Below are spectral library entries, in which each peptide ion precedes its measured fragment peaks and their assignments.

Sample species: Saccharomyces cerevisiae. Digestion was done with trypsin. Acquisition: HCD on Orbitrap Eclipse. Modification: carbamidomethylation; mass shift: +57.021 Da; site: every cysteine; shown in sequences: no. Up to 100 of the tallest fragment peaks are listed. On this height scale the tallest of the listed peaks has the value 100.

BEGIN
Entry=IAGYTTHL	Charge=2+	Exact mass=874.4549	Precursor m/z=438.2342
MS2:
157.1329 (rel. int. 58) = a2
173.1277 (rel. int. 26)
181.6252 (rel. int. 13)
181.6426 (rel. int. 13)
185.1275 (rel. int. 37) = b2
201.1217 (rel. int. 8)
219.7804 (rel. int. 6)
229.3584 (rel. int. 6)
239.1122 (rel. int. 18) = int TH
242.1482 (rel. int. 8) = b3
244.1668 (rel. int. 9)
251.1480 (rel. int. 9) = y2-H2O
260.1949 (rel. int. 7)
263.1389 (rel. int. 7)
269.1602 (rel. int. 84) = y2
296.1252 (rel. int. 7)
323.1335 (rel. int. 8)
324.1658 (rel. int. 19)
339.1654 (rel. int. 16)
367.1622 (rel. int. 18)
370.2079 (rel. int. 29) = y3
430.2385 (rel. int. 9)
471.2557 (rel. int. 23) = y4
532.2505 (rel. int. 18)
542.2343 (rel. int. 11)
560.2487 (rel. int. 19)
600.3434 (rel. int. 9)
603.2878 (rel. int. 18)
613.2756 (rel. int. 9)
631.2785 (rel. int. 13)
634.3164 (rel. int. 13) = y5
647.3639 (rel. int. 13)
649.2932 (rel. int. 10)
673.3308 (rel. int. 14) = y6-H2O
674.3335 (rel. int. 16)
691.3395 (rel. int. 82) = y6
744.3677 (rel. int. 11) = b7
761.4048 (rel. int. 20)
762.3766 (rel. int. 100) = y7
826.0746 (rel. int. 8)
1004.2658 (rel. int. 9)
1118.0023 (rel. int. 8)
END
Est. probability: 0.99

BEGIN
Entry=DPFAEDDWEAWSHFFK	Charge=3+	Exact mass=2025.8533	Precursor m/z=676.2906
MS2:
159.0911 (rel. int. 78) = imm(W)
181.6256 (rel. int. 32)
181.6457 (rel. int. 28)
185.0911 (rel. int. 55) = a2
189.6925 (rel. int. 8)
191.1164 (rel. int. 21) = int FA-CO
195.0753 (rel. int. 11) = b2-H2O
213.0860 (rel. int. 39) = b2
217.1338 (rel. int. 16)
219.1115 (rel. int. 26) = int FA
220.1195 (rel. int. 10)
227.1161 (rel. int. 11)
255.1119 (rel. int. 18)
266.3087 (rel. int. 10)
294.1803 (rel. int. 25) = y2
331.5810 (rel. int. 9)
342.1432 (rel. int. 12) = b3-H2O
360.1070 (rel. int. 10)
360.1544 (rel. int. 42) = b3
431.1941 (rel. int. 14) = b4
441.2480 (rel. int. 27) = y3
462.2339 (rel. int. 20)
578.3088 (rel. int. 33) = y4
589.2285 (rel. int. 14)
617.2126 (rel. int. 10)
629.2825 (rel. int. 11)
665.3394 (rel. int. 76) = y5
706.9461 (rel. int. 10)
734.3165 (rel. int. 13) = y11(2+)
776.3489 (rel. int. 14)
790.2938 (rel. int. 29) = b7
790.8459 (rel. int. 10)
798.8439 (rel. int. 17) = y12(2+)
799.3431 (rel. int. 31) = y12(2+)+i
834.3660 (rel. int. 37) = y13(2+)
851.4180 (rel. int. 86) = y6
907.8913 (rel. int. 20) = y14(2+)
922.4558 (rel. int. 100) = y7
976.3599 (rel. int. 15) = b8
1051.4967 (rel. int. 62) = y8
1237.5553 (rel. int. 21)
1268.7118 (rel. int. 11)
1467.6433 (rel. int. 17) = y11
1469.6427 (rel. int. 11)
1788.2103 (rel. int. 12)
END
Est. probability: 0.99

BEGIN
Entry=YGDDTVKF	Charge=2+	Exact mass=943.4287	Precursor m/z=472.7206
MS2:
158.0409 (rel. int. 7)
159.0911 (rel. int. 8)
159.1698 (rel. int. 8)
166.0851 (rel. int. 20) = y1
169.0970 (rel. int. 10)
169.1338 (rel. int. 12)
173.1282 (rel. int. 10)
175.1184 (rel. int. 11)
181.6412 (rel. int. 29)
182.1282 (rel. int. 9)
183.1117 (rel. int. 12)
193.0959 (rel. int. 18) = a2
197.1275 (rel. int. 9)
199.0703 (rel. int. 14)
199.1797 (rel. int. 12)
200.1388 (rel. int. 11)
201.1234 (rel. int. 11)
221.0907 (rel. int. 27) = b2
228.1699 (rel. int. 24)
229.1543 (rel. int. 14)
244.1643 (rel. int. 31)
263.1387 (rel. int. 47)
277.1561 (rel. int. 14) = y2-NH3
293.1839 (rel. int. 35)
294.1805 (rel. int. 89) = y2
314.0976 (rel. int. 20) = int DDT-H2O
332.1090 (rel. int. 17) = int DDT
336.1172 (rel. int. 18) = b3
361.1962 (rel. int. 22)
371.1187 (rel. int. 28)
389.1304 (rel. int. 26) = int GDDT
398.5325 (rel. int. 9)
460.2056 (rel. int. 13)
463.2790 (rel. int. 30)
470.1878 (rel. int. 44)
488.1984 (rel. int. 26)
489.2667 (rel. int. 39)
494.2938 (rel. int. 18) = y4
510.2690 (rel. int. 11)
552.1902 (rel. int. 12) = b5
585.3621 (rel. int. 18)
588.3348 (rel. int. 38)
609.3239 (rel. int. 25) = y5
611.4680 (rel. int. 9)
629.3810 (rel. int. 13)
655.3502 (rel. int. 60)
683.3464 (rel. int. 62)
701.4160 (rel. int. 18)
715.3945 (rel. int. 15)
716.4287 (rel. int. 16)
718.3720 (rel. int. 14)
724.3473 (rel. int. 32) = y6
781.3694 (rel. int. 100) = y7
853.4236 (rel. int. 14)
906.6367 (rel. int. 10)
END
Est. probability: 0.99